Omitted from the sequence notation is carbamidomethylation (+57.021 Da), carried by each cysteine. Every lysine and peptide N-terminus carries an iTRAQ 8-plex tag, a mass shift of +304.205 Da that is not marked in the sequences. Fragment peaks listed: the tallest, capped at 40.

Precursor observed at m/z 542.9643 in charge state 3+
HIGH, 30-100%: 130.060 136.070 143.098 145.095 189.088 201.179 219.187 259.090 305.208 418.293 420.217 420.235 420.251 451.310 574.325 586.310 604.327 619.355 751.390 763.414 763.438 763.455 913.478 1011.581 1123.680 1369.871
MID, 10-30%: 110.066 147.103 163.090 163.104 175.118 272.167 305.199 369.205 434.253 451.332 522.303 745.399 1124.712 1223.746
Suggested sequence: DPSFIGSPVTFR - 0.99
Intensity explained: 28%; Measured neutral mass: 1625.871 Da; Residues whose order the peaks leave open: P2-S3, G6-S7, V9-F11
Fragment assignments:
- y1+, 175.118
- b1+, 420.235
- y4+, 522.303
- b3-H2O+, 586.310
- b3+, 604.327
- y5+, 619.355
- y7-H2O+, 745.399
- b4+, 751.390
- y7+, 763.414

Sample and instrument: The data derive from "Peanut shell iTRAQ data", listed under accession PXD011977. Organism(s): Arachis hypogaea. Recorded for this sample: run type: fraction series; material: shell; extract: high-pH reversed-phase peptide fraction; itraq channels: mixed treatment conditions. Proteolysis was carried out with trypsin. MS/MS acquired on TripleTOF 5600.